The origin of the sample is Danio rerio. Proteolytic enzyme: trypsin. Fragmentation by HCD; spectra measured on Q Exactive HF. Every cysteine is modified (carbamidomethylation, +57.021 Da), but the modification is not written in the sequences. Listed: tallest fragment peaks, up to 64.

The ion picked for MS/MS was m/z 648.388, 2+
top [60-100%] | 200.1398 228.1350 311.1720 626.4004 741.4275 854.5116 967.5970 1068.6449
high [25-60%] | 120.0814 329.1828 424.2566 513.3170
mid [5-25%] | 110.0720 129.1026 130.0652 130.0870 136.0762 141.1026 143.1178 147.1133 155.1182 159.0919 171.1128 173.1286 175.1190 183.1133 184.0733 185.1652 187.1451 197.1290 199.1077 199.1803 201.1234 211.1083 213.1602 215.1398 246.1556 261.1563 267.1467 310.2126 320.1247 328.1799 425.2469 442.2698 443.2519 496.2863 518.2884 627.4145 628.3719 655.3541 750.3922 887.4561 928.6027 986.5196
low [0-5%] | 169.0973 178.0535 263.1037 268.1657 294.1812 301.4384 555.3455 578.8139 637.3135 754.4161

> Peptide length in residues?
Number of residues: 12.

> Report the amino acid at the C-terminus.
R, that is, arginine.

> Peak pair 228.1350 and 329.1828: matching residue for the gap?
Here the gap is 101.0478, a match for threonine (T) with its residue mass of 101.0477.

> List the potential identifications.
1. NLTLIDLPGIAR	99%

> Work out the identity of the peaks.
* 175.1190 = y1
* 246.1556 = y2
* 513.3170 = y5
* 626.4004 = y6
* 741.4275 = y7
* 854.5116 = y8
* 967.5970 = y9
* 1068.6449 = y10
* 228.1350 = b2
* 329.1828 = b3
* 442.2698 = b4
* 496.2863 = y5-NH3
* 211.1083 = b2-NH3
* 311.1720 = b3-H2O
* 424.2566 = b4-H2O
* 200.1398 = a2
* 143.1178 = internal GI-CO
* 171.1128 = internal GI
* 187.1451 = internal LT-CO
* 197.1290 = internal LT-H2O
* 215.1398 = internal LT
* 268.1657 = internal LPG
* 443.2519 = internal TLID